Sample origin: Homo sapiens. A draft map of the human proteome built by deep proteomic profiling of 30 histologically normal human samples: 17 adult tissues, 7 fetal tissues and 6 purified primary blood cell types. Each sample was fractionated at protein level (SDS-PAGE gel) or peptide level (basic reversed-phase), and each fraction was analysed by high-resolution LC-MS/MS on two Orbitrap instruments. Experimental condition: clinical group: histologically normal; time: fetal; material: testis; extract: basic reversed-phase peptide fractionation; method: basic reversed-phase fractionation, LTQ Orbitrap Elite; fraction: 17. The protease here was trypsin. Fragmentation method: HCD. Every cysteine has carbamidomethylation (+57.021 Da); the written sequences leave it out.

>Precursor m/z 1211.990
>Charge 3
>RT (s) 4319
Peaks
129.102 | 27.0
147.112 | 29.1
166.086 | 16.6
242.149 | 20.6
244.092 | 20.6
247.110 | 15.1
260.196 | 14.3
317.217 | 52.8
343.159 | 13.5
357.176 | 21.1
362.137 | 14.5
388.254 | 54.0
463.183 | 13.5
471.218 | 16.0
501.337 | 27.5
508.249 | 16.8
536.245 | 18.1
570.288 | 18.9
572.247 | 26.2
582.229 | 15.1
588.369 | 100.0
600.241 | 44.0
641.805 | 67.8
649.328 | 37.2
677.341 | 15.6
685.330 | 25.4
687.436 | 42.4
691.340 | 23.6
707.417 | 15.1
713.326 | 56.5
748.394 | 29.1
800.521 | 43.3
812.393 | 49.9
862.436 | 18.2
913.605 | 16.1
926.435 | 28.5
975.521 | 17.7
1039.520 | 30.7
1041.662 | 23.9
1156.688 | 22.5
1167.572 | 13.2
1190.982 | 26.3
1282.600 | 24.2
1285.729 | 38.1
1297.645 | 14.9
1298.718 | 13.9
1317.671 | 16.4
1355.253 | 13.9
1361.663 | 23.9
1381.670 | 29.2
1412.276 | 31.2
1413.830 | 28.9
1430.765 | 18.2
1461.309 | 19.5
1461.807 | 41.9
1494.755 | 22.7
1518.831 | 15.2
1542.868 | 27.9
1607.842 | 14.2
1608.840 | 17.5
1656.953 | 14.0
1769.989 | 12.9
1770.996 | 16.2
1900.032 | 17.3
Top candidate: VM(ox)DTHLVNIQDVILQENLEKEDQILVSLAGLK
Match confidence: confident, 99%
Lower-ranked matches: n/a
Formula: C159H269N41O53S | Intensity explained: 86% | Bond coverage: 28 of 31 | Species: Homo sapiens | Measured neutral mass: 3632.948 Da | Order taken from the database: V1-M2, Q15-E16, N17-L18
Peaks accounted for: y6+ = 588.369 | b11++ = 641.805 | b6+ = 713.326 | y4+ = 388.254 | y3+ = 317.217 | b7+ = 812.393 | b5+ = 600.241 | y8+ = 800.521 | y7+ = 687.436 | y26++ isotope = 1461.807 | y12+ = 1285.729 | b6-CH4SO+ = 649.328 | b9+ = 1039.520 | b12+ = 1381.670 | y1+ = 147.112 | b7-CH4SO+ = 748.394 | y13+ = 1413.830 | b8+ = 926.435 | y14+ = 1542.868 | y5+ = 501.337 | y1-H2O+ = 129.102 | a5+ = 572.247 | a6+ = 685.330 | b11+ = 1282.600 | y10+ = 1041.662 | b12++ = 691.340 | b13+ = 1494.755 | y11+ = 1156.688 | int(IQD) = 357.176 | int(QD) = 244.092 | int(IQ) = 242.149 | y26++ = 1461.309 | b13-CH4SO+ = 1430.765 | b8-CH4SO+ = 862.436 | b5-CH4SO+ = 536.245 | b9-CH4SO+ = 975.521 | b14+ isotope = 1608.840 | b12-CH4SO+ = 1317.671 | y16+ isotope = 1770.996 | y9+ = 913.605 | int(NIQD) = 471.218 | y13++ = 707.417 | b5-H2O+ = 582.229 | b2+ = 247.110 | b3+ = 362.137 | y2+ = 260.196 | b14+ = 1607.842 | b4+ = 463.183 | int(QDV) = 343.159 | b10+ = 1167.572 | y16+ = 1769.989